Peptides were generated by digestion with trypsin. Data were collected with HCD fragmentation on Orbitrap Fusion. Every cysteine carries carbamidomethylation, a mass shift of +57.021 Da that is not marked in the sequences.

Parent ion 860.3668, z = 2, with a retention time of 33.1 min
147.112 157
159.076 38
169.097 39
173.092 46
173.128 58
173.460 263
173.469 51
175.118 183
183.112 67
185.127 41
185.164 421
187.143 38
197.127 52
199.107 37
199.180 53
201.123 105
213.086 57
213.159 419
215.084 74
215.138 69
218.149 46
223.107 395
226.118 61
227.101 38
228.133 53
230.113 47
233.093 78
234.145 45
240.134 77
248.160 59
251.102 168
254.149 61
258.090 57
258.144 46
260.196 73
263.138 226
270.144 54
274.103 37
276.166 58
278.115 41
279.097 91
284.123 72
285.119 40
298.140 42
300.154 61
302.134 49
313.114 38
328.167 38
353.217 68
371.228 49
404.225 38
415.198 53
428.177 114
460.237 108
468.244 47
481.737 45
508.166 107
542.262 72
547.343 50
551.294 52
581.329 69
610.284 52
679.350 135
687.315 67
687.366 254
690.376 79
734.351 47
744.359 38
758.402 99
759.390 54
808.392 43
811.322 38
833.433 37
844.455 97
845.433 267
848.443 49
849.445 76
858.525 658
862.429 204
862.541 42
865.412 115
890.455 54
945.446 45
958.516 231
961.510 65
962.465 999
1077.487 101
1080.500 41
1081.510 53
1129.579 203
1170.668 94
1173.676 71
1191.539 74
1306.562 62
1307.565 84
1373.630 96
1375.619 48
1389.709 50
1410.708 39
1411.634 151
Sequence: SYYDNDPGEGAFQTR - 99%
Molecular formula: C74H102N20O28
Precursor error: +1.0 ppm
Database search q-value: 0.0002
Measured neutral mass: 1718.719 Da
Peak assignments: 175.12 [y1], 276.17 [y2], 404.23 [y3], 551.29 [y4], 679.35 [y6], 808.39 [y7], 865.41 [y8], 962.47 [y9], 481.74 [y9^2], 1077.49 [y10], 1191.54 [y11], 1306.56 [y12], 251.10 [b2], 945.45 [y9-NH3], 233.09 [b2-H2O], 223.11 [a2], 284.12 [internal PGE], 508.17 [internal YDND], 1307.57 [y12+i]